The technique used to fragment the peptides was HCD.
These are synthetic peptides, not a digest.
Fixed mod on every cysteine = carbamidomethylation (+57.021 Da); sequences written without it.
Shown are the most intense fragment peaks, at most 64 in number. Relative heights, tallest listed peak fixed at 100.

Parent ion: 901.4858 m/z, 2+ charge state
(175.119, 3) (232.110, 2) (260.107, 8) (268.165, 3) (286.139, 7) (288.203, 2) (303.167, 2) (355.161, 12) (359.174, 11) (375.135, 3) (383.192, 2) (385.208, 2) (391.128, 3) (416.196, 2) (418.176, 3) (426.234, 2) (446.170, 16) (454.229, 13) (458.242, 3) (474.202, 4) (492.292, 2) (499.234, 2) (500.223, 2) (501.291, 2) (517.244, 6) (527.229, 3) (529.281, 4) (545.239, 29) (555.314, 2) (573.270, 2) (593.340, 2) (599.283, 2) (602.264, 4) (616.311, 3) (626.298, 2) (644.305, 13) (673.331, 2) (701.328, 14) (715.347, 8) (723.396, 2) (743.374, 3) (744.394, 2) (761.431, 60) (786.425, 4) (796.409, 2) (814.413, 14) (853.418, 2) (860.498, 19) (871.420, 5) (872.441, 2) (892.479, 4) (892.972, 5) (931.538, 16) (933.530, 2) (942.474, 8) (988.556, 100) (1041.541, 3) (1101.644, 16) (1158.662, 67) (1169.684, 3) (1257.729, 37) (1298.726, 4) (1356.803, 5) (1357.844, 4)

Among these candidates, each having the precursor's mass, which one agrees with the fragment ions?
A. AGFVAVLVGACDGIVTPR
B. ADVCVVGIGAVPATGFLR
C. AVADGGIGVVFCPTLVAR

ADVCVVGIGAVPATGFLR, choice B. The matched b and y ions number 1 for A, 20 for B and 2 for C.

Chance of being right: 99%
Peak identities: 175.119 [y1] | 232.110 [int. VC-CO] | 260.107 [int. VC] | 268.165 [int. AVP] | 286.139 [b3] | 288.203 [y2] | 359.174 [int. VCV] | 375.135 [int. DVC] | 416.196 [int. CVVG] | 418.176 [a4] | 446.170 [b4] | 458.242 [int. VCVV] | 474.202 [int. DVCV] | 492.292 [y4] | 517.244 [a5] | 527.229 [b5-H2O] | 545.239 [b5] | 593.340 [y5] | 616.311 [a6] | 626.298 [b6-H2O] | 644.305 [b6] | 673.331 [a7] | 701.328 [b7] | 761.431 [y7] | 796.409 [b8-H2O] | 814.413 [b8] | 853.418 [b9-H2O] | 860.498 [y8] | 892.479 [precursor-H2O++] | 892.972 [precursor-NH3++] | 931.538 [y9] | 942.474 [b10] | 988.556 [y10] | 1041.541 [b11] | 1101.644 [y11] | 1158.662 [y12] | 1257.729 [y13] | 1356.803 [y14]